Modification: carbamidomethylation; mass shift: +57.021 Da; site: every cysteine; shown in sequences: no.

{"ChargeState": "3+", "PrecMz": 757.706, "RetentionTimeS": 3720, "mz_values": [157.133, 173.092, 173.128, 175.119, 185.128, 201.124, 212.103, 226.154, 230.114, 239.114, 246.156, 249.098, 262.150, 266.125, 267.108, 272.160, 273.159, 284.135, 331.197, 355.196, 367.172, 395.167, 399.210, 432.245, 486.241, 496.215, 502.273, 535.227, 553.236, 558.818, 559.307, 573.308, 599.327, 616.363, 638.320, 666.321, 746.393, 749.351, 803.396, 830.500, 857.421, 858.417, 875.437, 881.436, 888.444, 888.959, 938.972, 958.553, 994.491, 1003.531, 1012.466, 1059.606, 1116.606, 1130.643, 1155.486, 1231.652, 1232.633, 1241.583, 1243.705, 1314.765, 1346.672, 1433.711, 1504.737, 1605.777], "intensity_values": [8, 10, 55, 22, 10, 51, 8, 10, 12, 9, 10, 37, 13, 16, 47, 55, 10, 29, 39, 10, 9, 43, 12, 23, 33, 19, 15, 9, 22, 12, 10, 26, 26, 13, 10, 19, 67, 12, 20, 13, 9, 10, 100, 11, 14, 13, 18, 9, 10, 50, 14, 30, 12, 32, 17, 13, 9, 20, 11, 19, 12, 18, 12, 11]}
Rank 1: [Acetyl]-SHQTGITASDDLKEFLSHSR - high, 99%
PTMs: acetylation on the N-terminus
Formula: C96H151N29O35
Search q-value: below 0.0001
Protein match: Uncharacterized protein (DPMN_129832, A0A9D4H3G3)
Position in protein: 2-21
Residues whose order the peaks leave open: S1-H2
Annotated peaks: [(175.119, "y1"), (262.150, "y2"), (399.210, "y3"), (486.241, "y4"), (599.327, "y5"), (746.393, "y6"), (875.437, "y7"), (1003.531, "y8"), (502.273, "y8²⁺"), (1116.606, "y9"), (558.818, "y9²⁺"), (1231.652, "y10"), (1346.672, "y11"), (1433.711, "y12"), (1504.737, "y13"), (1605.777, "y14"), (803.396, "y14²⁺"), (888.444, "y16²⁺"), (938.972, "y17²⁺"), (267.108, "b2"), (395.167, "b3"), (496.215, "b4"), (553.236, "b5"), (666.321, "b6"), (1155.486, "b11"), (857.421, "y7-H2O"), (858.417, "y7-NH3"), (994.491, "y18-NH3²⁺"), (249.098, "b2-H2O"), (535.227, "b5-H2O"), (749.351, "b7-H2O"), (239.114, "a2"), (367.172, "a3"), (173.092, "internal TA"), (173.128, "internal LS-CO"), (201.124, "internal LS"), (212.103, "internal QT-H2O"), (230.114, "internal QT"), (266.125, "internal HQ"), (272.160, "internal TGI")]

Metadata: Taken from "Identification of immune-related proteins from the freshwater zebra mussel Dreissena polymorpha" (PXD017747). This one is from Dreissena polymorpha. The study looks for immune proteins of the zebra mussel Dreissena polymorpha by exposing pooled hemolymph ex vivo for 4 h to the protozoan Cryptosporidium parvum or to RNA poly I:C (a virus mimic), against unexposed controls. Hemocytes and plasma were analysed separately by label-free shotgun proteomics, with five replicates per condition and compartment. Peptides were generated by digestion with trypsin. The experiment used Q Exactive HF as its mass spectrometer.